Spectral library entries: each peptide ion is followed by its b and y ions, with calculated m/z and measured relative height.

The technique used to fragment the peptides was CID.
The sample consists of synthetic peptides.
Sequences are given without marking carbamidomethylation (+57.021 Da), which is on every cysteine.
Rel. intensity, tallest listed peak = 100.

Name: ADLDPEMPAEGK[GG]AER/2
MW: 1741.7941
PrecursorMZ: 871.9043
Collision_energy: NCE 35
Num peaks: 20
375.199 2 y3
415.182 4 b4
486.249 2 y8 2+
551.769 6 y9 2+
641.278 6 b6
664.817 100 y11 2+
674.358 10 y5
722.330 9 y12 2+
772.318 36 b7
778.872 10 y13 2+
803.401 4 y6
836.386 2 y14 2+
940.408 2 b9
971.490 85 y8
1069.451 4 b10
1102.531 13 y9
1231.574 2 y10
1328.626 18 y11
1368.610 2 b12
1568.690 1 b14

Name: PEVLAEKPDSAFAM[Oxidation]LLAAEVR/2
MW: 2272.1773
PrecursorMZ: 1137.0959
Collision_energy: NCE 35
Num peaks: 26
326.171 5 b3
439.255 7 b4
474.267 2 y4
510.292 7 b5
545.304 5 y5
639.335 26 b6
658.388 5 y6
767.430 24 b7
771.472 5 y7
817.932 2 y15 2+
882.453 2 y16 2+
917.972 5 y17 2+
918.508 5 y8
974.514 7 y18 2+
979.509 19 b9
989.545 5 y9
1024.048 17 y19 2+
1207.650 2 y11
1284.647 5 b12
1294.682 21 y12
1506.762 100 y14
1634.857 17 y15
1728.888 2 b16
1763.900 7 y16
1799.925 2 b17
1834.937 5 y17

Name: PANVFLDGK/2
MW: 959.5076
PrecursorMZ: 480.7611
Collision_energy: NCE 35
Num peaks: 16
147.113 1 y1
169.097 24 b2
204.134 55 y2
283.140 38 b3
319.161 17 y3
382.208 32 b4
396.716 1 y7 2+
432.245 19 y4
529.277 11 b5
579.314 81 y5
642.361 8 b6
678.382 29 y6
757.388 58 b7
792.425 100 y7
814.409 1 b8
863.462 34 y8

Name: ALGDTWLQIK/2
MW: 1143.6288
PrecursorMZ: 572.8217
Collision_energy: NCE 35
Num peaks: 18
185.128 13 b2
242.150 3 b3
260.197 8 y2
357.177 9 b4
388.255 13 y3
394.737 1 y6 2+
458.225 9 b5
480.761 3 y8 2+
501.340 19 y4
537.303 12 y9 2+
644.304 7 b6
687.419 20 y5
757.388 10 b7
788.466 21 y6
885.446 9 b8
903.493 7 y7
960.515 100 y8
998.531 12 b9

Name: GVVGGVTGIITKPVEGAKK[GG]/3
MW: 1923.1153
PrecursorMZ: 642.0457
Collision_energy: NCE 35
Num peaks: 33
230.648 1 y3 2+
256.166 3 b3
261.156 1 y1
313.187 4 b4
370.208 2 b5
389.251 1 y2
421.740 15 y7 2+
460.288 1 y3
469.277 6 b6
485.788 10 y8 2+
517.309 6 y4
536.311 6 y9 2+
541.832 6 b12 2+
570.325 8 b7
590.358 72 b13 2+
592.854 17 y10 2+
627.346 2 b8
646.352 2 y5
649.396 3 y11 2+
677.906 29 y12 2+
704.414 2 b15 2+
728.430 48 y13 2+
740.430 8 b9
745.420 2 y6
777.964 8 y14 2+
806.475 34 y15 2+
832.491 2 b18 2+
834.986 100 y16 2+
842.473 15 y7
853.514 4 b10
884.520 28 y17 2+
954.562 6 b11
1082.657 5 b12

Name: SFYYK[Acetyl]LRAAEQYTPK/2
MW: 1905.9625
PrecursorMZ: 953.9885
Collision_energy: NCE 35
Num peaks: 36
345.213 11 y3
398.171 8 b3
418.711 1 y7 2+
454.230 1 y8 2+
508.277 4 y4
532.280 2 y9 2+
536.285 2 b8 2+
561.234 5 b4
588.822 2 y10 2+
636.335 29 y5
673.875 3 y11 2+
700.354 12 b11 2+
731.340 5 b5
755.407 5 y12 2+
765.378 17 y6
781.886 9 b12 2+
832.409 20 b13 2+
836.415 9 y7
836.938 21 y13 2+
844.424 6 b6
880.936 4 b14 2+
907.452 18 y8
910.473 11 y14 2+
1000.525 23 b7
1063.553 9 y9
1071.562 11 b8
1142.599 31 b9
1176.637 14 y10
1271.642 71 b10
1346.743 4 y11
1399.700 32 b11
1509.806 4 y12
1562.764 36 b12
1663.812 100 b13
1672.869 2 y13
1760.864 2 b14

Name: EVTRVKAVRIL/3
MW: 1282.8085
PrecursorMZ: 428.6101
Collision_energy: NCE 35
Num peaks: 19
132.102 5 y1
201.147 9 y3 2+
229.118 4 b2
245.186 1 y2
286.200 11 y5 2+
350.247 3 y6 2+
392.737 3 b7 2+
399.782 4 y7 2+
401.287 9 y3
477.832 4 y8 2+
486.267 2 b4
500.355 14 y4
520.322 2 b9 2+
528.356 61 y9 2+
571.393 53 y5
577.890 100 y10 2+
585.336 3 b5
699.488 2 y6
713.430 3 b6

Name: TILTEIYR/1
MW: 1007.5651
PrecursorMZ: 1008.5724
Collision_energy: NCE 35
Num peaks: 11
328.223 6 b3
338.182 21 y2
429.271 8 b4
451.266 100 y3
558.313 28 b5
580.309 15 y4
671.397 19 b6
681.357 22 y5
794.441 16 y6
834.461 5 b7
907.525 5 y7

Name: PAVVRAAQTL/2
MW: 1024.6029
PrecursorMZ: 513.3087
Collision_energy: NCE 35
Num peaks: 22
169.097 29 b2
233.150 38 y2
268.166 24 b3
333.208 3 b7 2+
361.208 11 y3
367.234 11 b4
379.730 1 y7 2+
397.238 64 b8 2+
429.264 4 y8 2+
432.245 3 y4
447.761 100 b9 2+
464.782 22 y9 2+
503.282 5 y5
523.335 17 b5
594.372 14 b6
659.383 31 y6
665.409 48 b7
758.452 44 y7
793.468 92 b8
857.520 63 y8
894.516 10 b9
928.557 18 y9

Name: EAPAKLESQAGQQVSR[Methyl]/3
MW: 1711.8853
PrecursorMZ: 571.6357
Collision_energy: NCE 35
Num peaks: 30
189.135 7 y1
201.087 5 b2
252.150 7 y4 2+
276.167 57 y2
316.180 14 y5 2+
344.690 21 y6 2+
369.177 10 b4
375.235 67 y3
380.209 31 y7 2+
413.719 14 b8 2+
444.238 12 y8 2+
477.748 5 b9 2+
487.754 48 y9 2+
497.272 2 b5
503.294 71 y4
513.267 14 b10 2+
541.777 10 b11 2+
552.276 5 y10 2+
605.807 12 b12 2+
608.818 12 y11 2+
631.352 36 y5
669.836 14 b13 2+
672.865 10 y12 2+
688.374 71 y6
708.384 5 y13 2+
719.370 19 b14 2+
739.398 5 b7
756.910 100 y14 2+
759.411 33 y7
762.886 7 b15 2+